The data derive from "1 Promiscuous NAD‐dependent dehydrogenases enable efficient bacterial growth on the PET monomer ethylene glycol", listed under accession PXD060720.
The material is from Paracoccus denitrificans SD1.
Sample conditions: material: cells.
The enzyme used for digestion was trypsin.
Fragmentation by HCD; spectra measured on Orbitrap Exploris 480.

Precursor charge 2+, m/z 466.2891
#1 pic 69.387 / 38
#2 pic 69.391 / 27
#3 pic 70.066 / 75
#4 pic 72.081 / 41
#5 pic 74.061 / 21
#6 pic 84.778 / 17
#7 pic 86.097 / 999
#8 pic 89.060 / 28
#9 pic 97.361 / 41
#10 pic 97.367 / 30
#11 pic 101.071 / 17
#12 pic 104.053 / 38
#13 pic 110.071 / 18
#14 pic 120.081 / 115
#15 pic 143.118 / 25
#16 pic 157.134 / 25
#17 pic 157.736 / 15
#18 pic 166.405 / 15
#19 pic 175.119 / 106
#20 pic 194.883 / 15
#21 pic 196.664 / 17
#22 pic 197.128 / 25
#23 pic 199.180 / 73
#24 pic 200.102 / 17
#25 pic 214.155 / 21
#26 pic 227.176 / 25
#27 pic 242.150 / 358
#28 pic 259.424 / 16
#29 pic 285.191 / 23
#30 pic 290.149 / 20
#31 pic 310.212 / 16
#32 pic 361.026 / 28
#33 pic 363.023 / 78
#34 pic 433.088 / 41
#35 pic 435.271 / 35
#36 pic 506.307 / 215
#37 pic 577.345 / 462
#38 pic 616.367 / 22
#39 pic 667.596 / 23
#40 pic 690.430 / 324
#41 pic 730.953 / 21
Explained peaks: y1+ +R 175.119 | y3+ +FI 435.271 | y4+ +A 506.307 | y5+ +A 577.345 | y6+ +L 690.430 | b3+ +AGL 242.150 | a2+ 101.071 | a3+ 214.155 | LL-CO internal 199.180 | LL internal 227.176 | AAF internal 290.149 | imm. L/I 86.097 | imm. F 120.081
First choice: AGLLAAFIR - very high, 99%
Elemental formula: C44H74N12O10 | Precursor mass error: -1.5 ppm | Matched intensity: 78% | Bond coverage: 5 of 8 | Measured neutral mass: 930.564 Da